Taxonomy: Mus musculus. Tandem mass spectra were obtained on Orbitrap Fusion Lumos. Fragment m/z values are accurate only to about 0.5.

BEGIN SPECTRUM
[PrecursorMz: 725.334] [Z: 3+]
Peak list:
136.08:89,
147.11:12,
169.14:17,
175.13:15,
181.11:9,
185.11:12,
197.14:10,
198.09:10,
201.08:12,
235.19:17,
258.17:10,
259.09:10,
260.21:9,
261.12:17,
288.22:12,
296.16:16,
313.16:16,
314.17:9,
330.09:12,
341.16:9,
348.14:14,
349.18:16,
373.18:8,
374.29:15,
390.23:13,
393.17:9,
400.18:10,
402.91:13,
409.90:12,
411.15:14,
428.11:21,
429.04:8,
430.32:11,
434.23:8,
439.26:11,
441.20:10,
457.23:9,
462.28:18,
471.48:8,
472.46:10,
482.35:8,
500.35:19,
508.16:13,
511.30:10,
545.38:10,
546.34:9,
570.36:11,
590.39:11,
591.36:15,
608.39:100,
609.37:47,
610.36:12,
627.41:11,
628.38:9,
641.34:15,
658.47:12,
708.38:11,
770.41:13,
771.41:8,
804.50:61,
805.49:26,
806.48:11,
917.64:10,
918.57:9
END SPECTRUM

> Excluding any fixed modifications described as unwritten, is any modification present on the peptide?
Yes. On the peptide: phosphorylation on S1.

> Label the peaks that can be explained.
y1 147.11, y2 260.21, y3 374.29, y4 511.30, y5 608.39, y7 804.50, y7 2+ 402.91, y8 917.64, b2 296.16, b3 411.15, b9 2+ 500.35, y5-H2O 590.39, y5-NH3 591.36, b2-H3PO4 198.09, b3-H3PO4 313.16, b3-H2O 393.17, b4-H3PO4 400.18, b5-H3PO4 457.23, b6-H3PO4 570.36, b7-H3PO4 641.34, b8-H3PO4 770.41, y5 M+1 609.37, b8-H3PO4 M+1 771.41, y7 M+1 805.49

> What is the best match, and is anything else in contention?
1) S(+79.97)QDSGIAEMEELPVPHNIK - 0.99

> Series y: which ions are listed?
y1, y2, y3, y4, y5, y7 and y8.

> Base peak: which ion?
It is y5 at m/z 608.39: the last 5 residues (PHNIK), charge 1+.

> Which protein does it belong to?
Phytanoyl-CoA hydroxylase-interacting protein-like (Phyhipl, Q8BGT8), residues 38 to 56.

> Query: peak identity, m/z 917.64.
It is y8 at m/z 917.64: the last 8 residues (LPVPHNIK), charge 1+.